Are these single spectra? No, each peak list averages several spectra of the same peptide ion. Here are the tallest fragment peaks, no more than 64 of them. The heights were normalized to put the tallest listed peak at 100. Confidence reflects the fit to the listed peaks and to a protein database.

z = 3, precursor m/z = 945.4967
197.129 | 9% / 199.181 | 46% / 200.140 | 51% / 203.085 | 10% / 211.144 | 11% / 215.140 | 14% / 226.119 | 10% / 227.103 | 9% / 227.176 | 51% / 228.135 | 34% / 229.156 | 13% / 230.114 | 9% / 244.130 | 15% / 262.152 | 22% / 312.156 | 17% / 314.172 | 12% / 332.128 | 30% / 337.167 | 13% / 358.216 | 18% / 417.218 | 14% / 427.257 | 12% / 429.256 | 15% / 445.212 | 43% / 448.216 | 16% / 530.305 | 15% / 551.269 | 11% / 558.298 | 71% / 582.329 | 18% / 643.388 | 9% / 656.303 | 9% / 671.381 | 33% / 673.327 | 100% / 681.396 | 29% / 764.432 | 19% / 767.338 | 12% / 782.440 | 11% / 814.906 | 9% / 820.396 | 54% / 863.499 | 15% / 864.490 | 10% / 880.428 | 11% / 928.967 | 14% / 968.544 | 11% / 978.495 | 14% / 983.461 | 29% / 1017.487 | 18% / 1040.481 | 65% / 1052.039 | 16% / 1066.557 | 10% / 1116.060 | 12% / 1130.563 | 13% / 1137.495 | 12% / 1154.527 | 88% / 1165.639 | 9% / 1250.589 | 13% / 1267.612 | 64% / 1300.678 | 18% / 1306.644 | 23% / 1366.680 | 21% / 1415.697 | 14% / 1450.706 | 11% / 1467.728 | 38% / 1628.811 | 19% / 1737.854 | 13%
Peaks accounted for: 199.18 [a2]; 200.14 [int. IN-CO]; 203.09 [int. MA]; 226.12 [int. PQ]; 227.18 [b2]; 228.14 [int. IN]; 262.15 [y2]; 314.17 [int. AEI]; 332.13 [int. MAE]; 337.17 [y6++]; 358.22 [b3]; 427.26 [int. IP[Oxidation]SL]; 429.26 [b4]; 445.21 [int. IMAE]; 448.22 [y4]; 530.31 [a5]; 558.30 [b5]; 643.39 [a6]; 656.30 [y6-NH3]; 671.38 [b6]; 673.33 [y6]; 820.40 [y7]; 983.46 [y8]; 1040.48 [y9]; 1137.50 [y10-NH3]; 1154.53 [y10]; 1250.59 [y11-NH3]; 1267.61 [y11]; 1366.68 [y12]; 1450.71 [y13-NH3]; 1467.73 [y13]; 1737.85 [y16]
Proposed peptides:
1. IIMAEIP[Oxidation]SLLGNVTVINGYFPQGESR 98%
Theoretical neutral mass: 2833.4684 Da
Explained intensity: 70%
Backbone bonds with an ion: 16 of 25
Protein: Exodeoxyribonuclease III (xthA, P09030)

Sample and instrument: The sample was taken from Escherichia coli. How were the ions fragmented? By HCD.